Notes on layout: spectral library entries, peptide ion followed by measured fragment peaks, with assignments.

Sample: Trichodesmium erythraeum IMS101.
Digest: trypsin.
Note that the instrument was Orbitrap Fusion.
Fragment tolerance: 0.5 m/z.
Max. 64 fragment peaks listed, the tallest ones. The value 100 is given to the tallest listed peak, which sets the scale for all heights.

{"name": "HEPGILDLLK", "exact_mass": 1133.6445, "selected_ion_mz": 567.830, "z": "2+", "peakList": [[889.4, 25], [888.4, 24], [869.5, 24, "y8 M+1"], [868.5, 88, "y8"], [777.4, 13], [776.4, 31], [775.4, 51], [771.3, 16, "y7"], [763.3, 16], [762.3, 18, "b7"], [742.4, 14], [705.3, 18], [661.4, 19], [660.4, 27], [626.7, 13], [609.3, 17], [601.3, 12, "y5"], [594.1, 16], [571.3, 19], [558.9, 15, "precursor-H2O 2+"], [549.3, 22], [547.3, 19], [534.2, 23, "b5"], [530.2, 13], [496.3, 42], [493.2, 15], [489.3, 15], [488.2, 16, "y4"], [478.1, 20], [474.3, 13], [450.2, 28], [419.2, 21], [402.1, 18], [401.2, 13], [383.1, 17], [381.2, 25], [380.0, 17], [374.2, 14], [373.2, 29, "y3"], [343.2, 15], [341.1, 15], [332.0, 15], [326.2, 18], [300.1, 13], [285.1, 17], [284.2, 13], [268.1, 24], [267.1, 100, "b2"], [260.1, 15, "y2"], [249.1, 50, "b2-H2O"], [248.2, 15], [239.1, 42, "a2"], [235.1, 13], [215.1, 13], [199.1, 18], [185.1, 15], [183.2, 26], [175.1, 17], [171.1, 22], [158.0, 15], [155.1, 21], [154.1, 15], [136.1, 28], [129.1, 16, "y1-H2O"]]}
Certainty: 0.99

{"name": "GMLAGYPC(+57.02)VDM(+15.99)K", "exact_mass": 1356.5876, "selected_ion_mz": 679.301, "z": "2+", "peakList": [[1057.4, 11, "y9 M+1"], [1056.4, 17, "y9"], [993.4, 7], [992.4, 20], [986.4, 8, "y8 M+1"], [985.4, 17, "y8"], [958.4, 10], [941.5, 5], [928.4, 6, "y7"], [922.3, 10], [921.4, 27, "a9"], [864.4, 8], [859.3, 16], [767.3, 6], [766.3, 28], [765.8, 7], [765.3, 100, "y6"], [747.3, 8, "y6-H2O"], [702.3, 19], [701.8, 5], [701.3, 78], [683.3, 6], [668.3, 6, "y5"], [639.3, 6], [637.2, 7], [604.2, 7], [565.2, 7, "a6"], [555.2, 9], [517.2, 6], [508.0, 5], [491.2, 5, "y4-NH3"], [473.2, 5], [472.2, 27], [444.2, 8], [430.2, 5, "b5"], [420.2, 8], [417.2, 7], [409.1, 17, "y3"], [404.2, 8], [401.2, 5], [383.2, 7, "y6 2+"], [377.2, 7], [373.2, 5, "b4"], [364.1, 5], [359.1, 5], [358.1, 5], [357.2, 10], [354.2, 5], [345.1, 10, "a4"], [303.1, 6], [302.1, 24, "b3"], [294.1, 18, "y2"], [284.2, 8, "b3-H2O"], [258.1, 15], [257.1, 10], [242.1, 10], [230.1, 10], [215.1, 6], [189.1, 29, "b2"], [185.1, 12], [175.1, 6], [161.1, 22, "a2"], [157.2, 6], [136.1, 12, "imm(Y)"]]}
Certainty: 0.99

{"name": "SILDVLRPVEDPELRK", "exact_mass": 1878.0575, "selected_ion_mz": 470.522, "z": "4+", "peakList": [[1151.5, 6], [1083.5, 9, "y9 M+1"], [1082.6, 11, "y9"], [1039.6, 5], [1038.5, 12], [1037.5, 13], [954.4, 7], [926.5, 5], [925.4, 24], [924.4, 45], [922.6, 7], [811.5, 7], [810.4, 25], [809.5, 54], [784.8, 8], [784.4, 11], [783.9, 46, "y13 2+"], [783.4, 34], [775.4, 6], [774.9, 19], [757.4, 10, "y6"], [726.9, 22], [726.4, 33, "y12 2+"], [725.9, 29], [720.4, 6], [719.8, 12], [719.4, 9], [711.4, 12], [710.4, 19], [676.9, 12], [676.3, 14, "y11 2+"], [652.3, 6], [643.3, 28, "y5 M+1"], [642.3, 90, "y5"], [625.3, 9, "y5-NH3"], [624.4, 8], [612.8, 5], [597.3, 19], [595.3, 6], [547.8, 6], [545.3, 20, "y4"], [515.3, 9], [514.3, 27], [484.3, 5], [463.7, 6], [453.2, 6], [441.2, 7], [417.3, 14], [416.3, 29, "y3"], [399.2, 8], [369.3, 6], [322.1, 20], [321.6, 15, "y5 2+ or b6 2+"], [288.2, 11], [286.3, 5], [253.1, 6], [229.1, 11], [201.1, 28, "b2"], [200.2, 5], [199.2, 7], [187.1, 8], [183.2, 6, "b2-H2O"], [174.1, 8], [173.0, 100, "a2"]]}
Certainty: 0.99

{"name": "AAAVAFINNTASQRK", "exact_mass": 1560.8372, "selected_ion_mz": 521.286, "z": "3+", "peakList": [[1031.6, 22, "y9"], [919.5, 19, "y8 M+1"], [918.4, 32, "y8"], [901.4, 19, "y8-NH3"], [805.3, 17], [804.4, 21, "y7"], [800.3, 81], [799.4, 100], [790.4, 12], [787.3, 12], [747.3, 12], [746.4, 17, "y14 2+"], [729.3, 19], [728.3, 31], [690.3, 11, "y6"], [633.3, 30], [625.8, 14], [625.3, 18, "y11 2+"], [590.3, 26], [589.8, 16, "y10 2+"], [589.3, 28, "y5"], [581.3, 19], [580.9, 15], [564.2, 17], [562.2, 42], [518.3, 20, "y4"], [516.2, 15, "y9 2+"], [491.3, 26], [486.3, 14], [459.8, 12, "y8 2+"], [456.3, 12], [455.2, 21], [443.0, 14], [436.2, 13], [418.2, 18], [417.2, 18], [416.1, 12], [412.1, 14], [389.2, 11], [361.1, 19], [360.1, 17], [347.0, 13], [318.1, 12], [313.2, 17, "b4"], [301.0, 18], [299.1, 14], [288.2, 15], [282.1, 16], [281.1, 14], [272.1, 15], [244.2, 15], [243.1, 12], [242.2, 37], [233.1, 16], [225.1, 16], [223.1, 15], [219.1, 14], [214.1, 20, "b3"], [175.1, 34], [171.1, 15], [143.1, 41, "b2"], [136.1, 31], [131.1, 12], [129.1, 26]]}
Certainty: 0.99

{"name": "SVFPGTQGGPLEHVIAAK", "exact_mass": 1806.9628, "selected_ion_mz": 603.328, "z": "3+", "peakList": [[1092.6, 23, "y11 M+1"], [1091.6, 46, "y11"], [1075.5, 37], [1074.5, 77], [1073.5, 17], [1034.5, 16, "y10"], [977.5, 21, "y9"], [960.5, 27], [959.5, 43], [941.5, 15], [837.4, 18], [831.5, 29], [830.5, 69], [767.4, 17, "y7"], [738.4, 43], [737.9, 54, "y15 2+"], [718.5, 32, "b7 M+1"], [717.4, 100, "b7"], [699.4, 17, "b7-H2O"], [689.9, 15, "y14 2+"], [689.4, 19], [687.3, 15], [638.4, 28, "y6"], [610.8, 16, "y12 2+"], [594.3, 15], [593.8, 16], [589.4, 20], [588.4, 84], [561.3, 19], [554.3, 15], [546.3, 17, "y11 2+"], [537.8, 26], [537.3, 29], [501.4, 37, "y5"], [492.6, 30], [492.3, 41, "y15 3+"], [489.2, 15], [488.3, 19, "b5"], [487.7, 36], [486.6, 16], [443.3, 30], [425.2, 17], [402.3, 36, "y4"], [388.3, 39], [376.2, 63], [358.2, 23], [330.2, 23], [312.2, 16], [289.2, 41, "y3"], [275.2, 45], [258.2, 45], [257.2, 28], [247.1, 77], [245.1, 30], [243.2, 16], [219.1, 39], [218.2, 18, "y2"], [201.2, 40], [187.2, 55, "b2"], [174.1, 16], [159.2, 91, "a2"], [147.2, 32, "y1"], [130.3, 20], [129.1, 19, "y1-H2O"]]}
Certainty: 0.99